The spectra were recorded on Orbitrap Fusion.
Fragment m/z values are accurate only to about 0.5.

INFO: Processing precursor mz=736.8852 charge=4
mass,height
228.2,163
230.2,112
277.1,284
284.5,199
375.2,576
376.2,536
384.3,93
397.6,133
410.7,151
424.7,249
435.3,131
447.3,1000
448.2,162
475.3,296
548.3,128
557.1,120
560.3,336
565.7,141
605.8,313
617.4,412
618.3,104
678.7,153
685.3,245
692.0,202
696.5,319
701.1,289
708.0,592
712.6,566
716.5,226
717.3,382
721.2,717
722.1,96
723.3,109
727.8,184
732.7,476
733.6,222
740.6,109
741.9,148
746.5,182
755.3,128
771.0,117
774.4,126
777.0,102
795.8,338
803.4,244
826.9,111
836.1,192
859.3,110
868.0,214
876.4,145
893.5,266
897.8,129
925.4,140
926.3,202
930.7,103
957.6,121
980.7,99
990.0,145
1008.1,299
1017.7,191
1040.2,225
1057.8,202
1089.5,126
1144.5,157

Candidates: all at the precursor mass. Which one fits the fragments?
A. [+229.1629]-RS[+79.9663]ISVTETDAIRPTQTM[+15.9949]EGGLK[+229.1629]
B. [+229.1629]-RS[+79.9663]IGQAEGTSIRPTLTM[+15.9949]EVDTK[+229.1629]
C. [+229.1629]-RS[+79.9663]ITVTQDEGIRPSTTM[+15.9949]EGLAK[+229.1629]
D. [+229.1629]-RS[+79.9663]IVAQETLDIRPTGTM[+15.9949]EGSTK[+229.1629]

Final answer: C, [+229.1629]-RS[+79.9663]ITVTQDEGIRPSTTM[+15.9949]EGLAK[+229.1629].

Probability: 85%
Runners-up: [+229.1629]-RSIT[+79.9663]VTQDEGIRPSTTM[+15.9949]EGLAK[+229.1629] (confidence 10%)
Identified fragments for the first candidate: 228.2 -> b2-H3PO4 2+, 277.1 -> b2 2+, 376.2 -> y1, 384.3 -> b4 2+, 435.3 -> b6-H3PO4 2+, 447.3 -> y2, 448.2 -> y2 isotope, 548.3 -> b7 2+ or y8 2+, 560.3 -> y3, 605.8 -> b8 2+, 617.4 -> y4, 618.3 -> y4 isotope, 712.6 -> prec-H3PO4 4+, 732.7 -> prec-H2O 4+, 746.5 -> y5, 755.3 -> b11 2+, 795.8 -> b19 3+, 803.4 -> y13 2+, 868.0 -> y14 2+, 876.4 -> y6-NH3 or b14-H3PO4 2+, 893.5 -> y6, 925.4 -> y15 2+ or b14 2+, 990.0 -> y16 2+, 1040.2 -> y17 2+, 1089.5 -> y18 2+